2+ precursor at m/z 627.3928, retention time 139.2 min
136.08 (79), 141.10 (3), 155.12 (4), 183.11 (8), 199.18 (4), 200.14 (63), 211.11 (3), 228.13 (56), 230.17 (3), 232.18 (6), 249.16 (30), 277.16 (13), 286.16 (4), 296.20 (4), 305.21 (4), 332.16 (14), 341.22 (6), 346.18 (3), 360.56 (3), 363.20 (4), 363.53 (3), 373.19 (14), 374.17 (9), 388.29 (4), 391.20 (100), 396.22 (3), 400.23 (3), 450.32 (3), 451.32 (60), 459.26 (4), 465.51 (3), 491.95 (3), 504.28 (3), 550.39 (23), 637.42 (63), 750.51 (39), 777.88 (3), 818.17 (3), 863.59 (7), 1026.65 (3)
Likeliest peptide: NLYIISVK[TMTpro] [near certain, 99%]
Modified residues: a TMTpro tag on K8; Molecular formula: C53[13C]7H101N11[15N]2O15; Monoisotopic mass: 1252.7716 Da; Intensity explained: 87%; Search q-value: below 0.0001; Order not shown by the fragments: N1-L2
Peak annotations: 136.08 (Imm-Y), 200.14 (a2), 211.11 (b2-NH3), 228.13 (b2), 249.16 (LY-CO internal), 277.16 (LY internal), 305.21 (cleaved tag), 363.20 (a3), 373.19 (b3-H2O), 374.17 (b3-NH3), 391.20 (b3), 451.32 (y1), 504.28 (b4), 550.39 (y2), 637.42 (y3), 750.51 (y4), 863.59 (y5), 1026.65 (y6)

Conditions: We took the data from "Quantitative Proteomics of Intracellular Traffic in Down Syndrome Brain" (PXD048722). Organism(s): Mus musculus. Sample conditions: strain: Ts65Dn x B6C3F1 offspring; material: cerebral cortex synaptic fraction; extract: Triton-insoluble synaptic fraction. Digestion was done with trypsin. Acquisition instrument: Orbitrap Fusion.